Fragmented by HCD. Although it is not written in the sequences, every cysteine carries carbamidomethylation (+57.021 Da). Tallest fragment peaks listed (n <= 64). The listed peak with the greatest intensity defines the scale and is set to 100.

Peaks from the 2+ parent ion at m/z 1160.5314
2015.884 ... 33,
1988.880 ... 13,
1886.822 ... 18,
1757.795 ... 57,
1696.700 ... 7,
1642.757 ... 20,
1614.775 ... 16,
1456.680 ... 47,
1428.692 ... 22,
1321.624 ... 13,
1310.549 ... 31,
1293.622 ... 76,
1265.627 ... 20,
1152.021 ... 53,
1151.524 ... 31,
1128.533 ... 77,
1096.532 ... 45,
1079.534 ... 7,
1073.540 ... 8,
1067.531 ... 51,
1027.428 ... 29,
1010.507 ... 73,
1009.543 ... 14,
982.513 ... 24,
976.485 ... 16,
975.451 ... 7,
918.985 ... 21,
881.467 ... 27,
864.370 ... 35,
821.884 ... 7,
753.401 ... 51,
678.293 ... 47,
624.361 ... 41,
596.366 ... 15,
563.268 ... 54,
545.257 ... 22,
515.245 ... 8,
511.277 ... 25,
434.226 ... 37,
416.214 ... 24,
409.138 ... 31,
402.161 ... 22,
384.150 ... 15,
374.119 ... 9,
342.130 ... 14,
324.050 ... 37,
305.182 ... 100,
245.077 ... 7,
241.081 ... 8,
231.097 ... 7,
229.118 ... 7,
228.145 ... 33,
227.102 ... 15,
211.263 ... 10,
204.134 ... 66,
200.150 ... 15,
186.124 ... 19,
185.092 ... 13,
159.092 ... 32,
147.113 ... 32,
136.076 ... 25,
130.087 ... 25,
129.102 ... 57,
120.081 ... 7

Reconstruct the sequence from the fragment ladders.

Precursor at m/z 1160.5314 and 2+, hence neutral mass 2319.048 Da.

y ladder as read from the C-terminus, with water plus a proton (19.018) as the base:
y1 147.113: +128.095 = K
y2 204.134: +57.021 = G
y3 305.182: +101.048 = T
y4 434.226: +129.044 = E
y5 563.268: +129.042 = E
y6 678.293: +115.025 = D
y7 864.370: +186.077 = W
y8 1027.428: +163.058 = Y
y 1310.549: +283.121 = a gap (could be P + W, in either order)
y 1696.700: +386.151 = a gap (residues unknown)
Beyond the last y ion, up to the whole peptide (MH+): 623.36 = a gap (residues unknown)

Stepping through the b ions from the N-terminus, beginning from a proton (1.007):
b2 228.145: +227.138 = a gap (could be A + R, or L/I + N, or Q + V, in either order)
b4 511.277: +283.132 = a gap (could be P + W, in either order)
b5 624.361: +113.084 = L/I
b6 753.401: +129.040 = E
b7 881.467: +128.066 = Q
b8 1010.507: +129.040 = E
b9 1067.531: +57.024 = G
b11 1293.622: +226.091 = a gap (could be E + P, in either order)
b12 1456.680: +163.058 = Y
b13 1642.757: +186.077 = W
b14 1757.795: +115.038 = D
b15 1886.822: +129.027 = E
b16 2015.884: +129.062 = E
Taking water and the last b ion from MH+ leaves 286.16 = a gap (residues unknown)

Sequence with mass gaps: [gap 227.138][gap 283.132]LEQEG[gap 226.091]YWDEETGK. Mass does not tell L from I, so L stands for either.

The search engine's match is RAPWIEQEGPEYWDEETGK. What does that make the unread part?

227.138 = RA (calculated 227.138)
283.132 = PW (calculated 283.132)
226.091 = PE (calculated 226.095)
Total: 2319.044 Da calculated, 2319.048 Da from the precursor.

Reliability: 0.99
Explained peaks: {"129.102": "y1-H2O", "130.087": "y1-NH3", "136.076": "Y immonium", "147.113": "y1", "159.092": "W immonium", "186.124": "y2-H2O", "200.150": "a2", "204.134": "y2", "227.102": "internal PE", "228.145": "b2", "231.097": "internal ET", "245.077": "internal DE", "305.182": "y3", "374.119": "internal DEE", "416.214": "y4-H2O", "434.226": "y4", "511.277": "b4", "545.257": "y5-H2O", "563.268": "y5", "596.366": "a5", "624.361": "b5", "678.293": "y6", "753.401": "b6", "821.884": "b13 2+", "864.370": "y7", "881.467": "b7", "982.513": "a8", "1010.507": "b8", "1027.428": "y8", "1067.531": "b9", "1151.524": "precursor-H2O 2+", "1152.021": "precursor-NH3 2+", "1265.627": "a11", "1293.622": "b11", "1310.549": "y11", "1428.692": "a12", "1456.680": "b12", "1614.775": "a13", "1642.757": "b13", "1696.700": "y14", "1757.795": "b14", "1886.822": "b15", "2015.884": "b16"}